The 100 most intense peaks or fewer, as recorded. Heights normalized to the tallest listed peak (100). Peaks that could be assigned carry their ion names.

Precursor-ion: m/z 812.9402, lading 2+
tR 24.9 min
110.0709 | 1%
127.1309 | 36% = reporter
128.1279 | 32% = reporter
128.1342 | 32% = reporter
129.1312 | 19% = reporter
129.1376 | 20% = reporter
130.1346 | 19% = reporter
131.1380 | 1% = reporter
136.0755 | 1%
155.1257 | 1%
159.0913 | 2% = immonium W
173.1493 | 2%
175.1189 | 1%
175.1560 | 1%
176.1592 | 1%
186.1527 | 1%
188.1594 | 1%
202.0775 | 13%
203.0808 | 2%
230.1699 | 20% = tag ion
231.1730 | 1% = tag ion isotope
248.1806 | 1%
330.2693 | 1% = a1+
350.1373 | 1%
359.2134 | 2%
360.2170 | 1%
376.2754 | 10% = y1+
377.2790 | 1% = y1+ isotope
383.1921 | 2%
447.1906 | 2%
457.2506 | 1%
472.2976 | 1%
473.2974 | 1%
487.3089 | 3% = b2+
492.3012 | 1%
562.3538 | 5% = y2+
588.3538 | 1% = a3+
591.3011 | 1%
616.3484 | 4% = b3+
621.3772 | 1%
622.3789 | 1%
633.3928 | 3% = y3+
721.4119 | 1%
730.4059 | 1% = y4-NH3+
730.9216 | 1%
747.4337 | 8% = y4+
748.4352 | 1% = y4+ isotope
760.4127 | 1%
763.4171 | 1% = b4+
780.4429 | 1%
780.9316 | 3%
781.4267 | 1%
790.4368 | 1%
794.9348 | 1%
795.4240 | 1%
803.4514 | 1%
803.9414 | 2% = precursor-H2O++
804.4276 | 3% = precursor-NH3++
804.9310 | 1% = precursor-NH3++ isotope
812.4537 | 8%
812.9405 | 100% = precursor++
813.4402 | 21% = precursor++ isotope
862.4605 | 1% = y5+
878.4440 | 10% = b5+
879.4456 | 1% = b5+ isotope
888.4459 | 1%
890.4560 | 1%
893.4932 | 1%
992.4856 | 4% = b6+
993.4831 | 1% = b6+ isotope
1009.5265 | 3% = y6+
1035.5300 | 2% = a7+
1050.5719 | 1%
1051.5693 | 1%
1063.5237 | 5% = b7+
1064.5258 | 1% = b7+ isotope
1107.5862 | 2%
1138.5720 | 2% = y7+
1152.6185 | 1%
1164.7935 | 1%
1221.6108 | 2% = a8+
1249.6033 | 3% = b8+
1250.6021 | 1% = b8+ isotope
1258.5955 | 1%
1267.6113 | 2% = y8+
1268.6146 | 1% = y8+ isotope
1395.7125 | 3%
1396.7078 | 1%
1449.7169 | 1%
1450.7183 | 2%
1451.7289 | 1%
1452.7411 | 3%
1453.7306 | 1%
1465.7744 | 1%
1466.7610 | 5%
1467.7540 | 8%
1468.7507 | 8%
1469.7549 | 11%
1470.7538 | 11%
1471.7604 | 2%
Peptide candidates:
* K[TMT6plex]EEFDNAWK[TMT6plex] | highly likely, 95%
Calculated mass: 1623.8663 Da; Precursor error: -0.2 ppm; Explained intensity: 77%; Bonds covered: 8 of 8; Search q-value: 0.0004; From protein: Phosphoserine aminotransferase (serC, A0A0N0ZVB0); Position in protein: 306-314

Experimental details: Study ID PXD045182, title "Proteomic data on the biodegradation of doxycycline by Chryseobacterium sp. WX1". The sample comes from Chryseobacterium sp. P567. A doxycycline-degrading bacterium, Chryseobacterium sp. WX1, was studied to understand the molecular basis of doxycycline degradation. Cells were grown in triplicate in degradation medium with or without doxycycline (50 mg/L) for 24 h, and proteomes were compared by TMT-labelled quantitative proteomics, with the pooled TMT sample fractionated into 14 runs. Experimental condition: strain: WX1; material: cells; time: 24 h; medium: doxycycline degradation medium. The proteins underwent trypsin digestion. These are HCD spectra acquired on Orbitrap Exploris 480.